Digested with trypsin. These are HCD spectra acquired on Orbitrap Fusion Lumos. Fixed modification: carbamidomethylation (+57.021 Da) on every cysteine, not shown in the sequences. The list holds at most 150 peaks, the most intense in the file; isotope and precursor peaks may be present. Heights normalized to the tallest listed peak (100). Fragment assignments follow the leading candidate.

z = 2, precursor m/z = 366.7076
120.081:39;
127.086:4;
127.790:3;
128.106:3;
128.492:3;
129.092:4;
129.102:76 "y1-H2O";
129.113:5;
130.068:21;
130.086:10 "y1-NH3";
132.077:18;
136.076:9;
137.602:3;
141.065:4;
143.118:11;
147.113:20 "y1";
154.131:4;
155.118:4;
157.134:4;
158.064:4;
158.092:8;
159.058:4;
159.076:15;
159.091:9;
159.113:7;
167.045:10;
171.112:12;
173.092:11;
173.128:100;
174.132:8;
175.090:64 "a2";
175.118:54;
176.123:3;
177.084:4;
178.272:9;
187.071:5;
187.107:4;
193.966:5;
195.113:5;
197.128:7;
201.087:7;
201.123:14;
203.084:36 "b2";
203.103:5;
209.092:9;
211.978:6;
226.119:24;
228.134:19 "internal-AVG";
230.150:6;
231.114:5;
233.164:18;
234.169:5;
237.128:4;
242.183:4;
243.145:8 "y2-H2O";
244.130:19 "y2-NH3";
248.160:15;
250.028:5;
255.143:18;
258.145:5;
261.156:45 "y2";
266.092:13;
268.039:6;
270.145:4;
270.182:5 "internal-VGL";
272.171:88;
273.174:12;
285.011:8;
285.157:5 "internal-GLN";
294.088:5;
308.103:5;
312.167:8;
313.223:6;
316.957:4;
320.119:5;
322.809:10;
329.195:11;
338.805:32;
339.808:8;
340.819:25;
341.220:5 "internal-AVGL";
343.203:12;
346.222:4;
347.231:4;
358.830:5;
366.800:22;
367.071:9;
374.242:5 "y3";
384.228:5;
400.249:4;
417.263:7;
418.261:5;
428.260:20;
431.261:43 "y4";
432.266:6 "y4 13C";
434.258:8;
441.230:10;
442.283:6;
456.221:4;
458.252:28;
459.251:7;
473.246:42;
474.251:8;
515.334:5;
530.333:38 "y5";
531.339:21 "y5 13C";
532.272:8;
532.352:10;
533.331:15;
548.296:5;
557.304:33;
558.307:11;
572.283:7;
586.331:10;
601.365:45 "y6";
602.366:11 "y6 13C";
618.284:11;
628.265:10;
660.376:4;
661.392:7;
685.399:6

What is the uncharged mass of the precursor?
First m/z − 1.00728, then × 2: 731.401 Da.

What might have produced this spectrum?
MAVGLNK (very strong)

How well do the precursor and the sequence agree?
The error is +0.9 ppm, given a calculated m/z of 366.7073.

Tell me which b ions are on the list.
b2.